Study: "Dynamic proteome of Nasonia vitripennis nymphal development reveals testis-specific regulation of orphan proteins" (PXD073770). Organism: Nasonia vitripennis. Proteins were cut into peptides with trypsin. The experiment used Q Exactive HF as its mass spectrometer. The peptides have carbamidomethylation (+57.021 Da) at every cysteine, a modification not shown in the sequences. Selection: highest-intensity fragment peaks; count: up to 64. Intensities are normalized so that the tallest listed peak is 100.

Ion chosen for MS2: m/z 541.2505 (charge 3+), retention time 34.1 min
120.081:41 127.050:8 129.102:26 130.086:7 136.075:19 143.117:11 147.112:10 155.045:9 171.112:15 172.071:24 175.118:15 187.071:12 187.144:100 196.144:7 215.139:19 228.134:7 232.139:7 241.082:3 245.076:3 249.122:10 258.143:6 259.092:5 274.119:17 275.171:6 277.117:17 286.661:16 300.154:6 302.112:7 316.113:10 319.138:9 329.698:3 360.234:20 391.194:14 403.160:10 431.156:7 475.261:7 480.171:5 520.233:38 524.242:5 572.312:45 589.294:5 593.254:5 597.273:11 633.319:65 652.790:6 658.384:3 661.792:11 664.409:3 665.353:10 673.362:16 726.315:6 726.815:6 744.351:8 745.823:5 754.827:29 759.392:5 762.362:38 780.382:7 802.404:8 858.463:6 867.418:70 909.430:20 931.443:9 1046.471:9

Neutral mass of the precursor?
1620.730 Da; that is (m/z − 1.00728) times 3.

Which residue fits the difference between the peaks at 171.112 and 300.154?
Measured gap 129.042 versus residue mass 129.043: a match to glutamate (E).

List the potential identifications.
- LGEEFDEETPDGRK, probability 0.99

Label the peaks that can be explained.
{"immonium F": 120.081, "y1-H2O": 129.102, "y1-NH3": 130.086, "a2": 143.117, "y1": 147.112, "b2": 171.112, "y5++": 286.661, "b3": 300.154, "internal GEE": 316.113, "y3": 360.234, "y4": 475.261, "y5": 572.312, "y10++": 597.273, "y11-H2O++": 652.790, "y11++": 661.792, "y6": 673.362, "y12++": 726.315, "y12++ iso1": 726.815, "y13-H2O++": 745.823, "y13++": 754.827, "y7": 802.404, "y8": 931.443, "y9": 1046.471}

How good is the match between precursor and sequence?
Calculation gives m/z 541.2495, hence an error of +1.8 ppm.

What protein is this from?
Fatty acid-binding protein, muscle (100120312, A0A7M7G8K8), residues 67 to 80.